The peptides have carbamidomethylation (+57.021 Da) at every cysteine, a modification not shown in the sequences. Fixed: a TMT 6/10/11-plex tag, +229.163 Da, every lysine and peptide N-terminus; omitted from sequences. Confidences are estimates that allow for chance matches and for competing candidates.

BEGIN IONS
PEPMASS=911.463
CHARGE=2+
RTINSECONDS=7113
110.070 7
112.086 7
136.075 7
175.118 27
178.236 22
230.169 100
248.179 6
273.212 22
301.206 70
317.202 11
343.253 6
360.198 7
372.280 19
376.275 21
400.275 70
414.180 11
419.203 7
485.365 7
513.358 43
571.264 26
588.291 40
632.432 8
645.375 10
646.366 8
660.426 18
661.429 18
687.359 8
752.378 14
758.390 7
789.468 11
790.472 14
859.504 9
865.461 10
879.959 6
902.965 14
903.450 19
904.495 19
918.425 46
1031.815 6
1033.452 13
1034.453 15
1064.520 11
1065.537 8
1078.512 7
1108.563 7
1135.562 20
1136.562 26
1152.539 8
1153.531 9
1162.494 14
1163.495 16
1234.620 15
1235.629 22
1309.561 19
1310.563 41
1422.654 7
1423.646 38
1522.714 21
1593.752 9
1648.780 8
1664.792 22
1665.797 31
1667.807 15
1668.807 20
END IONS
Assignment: AVIFEDCAVPMANR
P(correct): 0.99
Molecular formula: C76[13C]4H129N20[15N]O23S2
Calculated mass: 1820.9116 Da
Share of listed intensity explained: 62%
Bond coverage: 11 of 13
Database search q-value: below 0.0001
Species: Felis catus
Measured neutral mass: 1820.911 Da
Interpreted peaks:
- 112.09: immonium R-NH3
- 175.12: y1
- 230.17: whole tag
- 273.21: a1
- 301.21: b1
- 360.20: y3
- 372.28: a2
- 400.28: b2
- 414.18: PMAN internal
- 485.37: a3
- 513.36: b3
- 571.26: y5-NH3
- 588.29: y5
- 632.43: a4
- 660.43: b4
- 687.36: y6
- 758.39: y7
- 789.47: b5
- 904.50: b6
- 918.43: y8
- 1033.45: y9
- 1034.45: y9 iso1
- 1064.52: b7
- 1135.56: b8
- 1136.56: b8 iso1
- 1162.49: y10
- 1163.50: y10 iso1
- 1234.62: b9
- 1235.63: b9 iso1
- 1309.56: y11
- 1422.65: y12

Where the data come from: Sample origin: Felis catus. Sample conditions: material: kidney cortex. Cleavage enzyme: trypsin. The measurements were made on Orbitrap Fusion Lumos.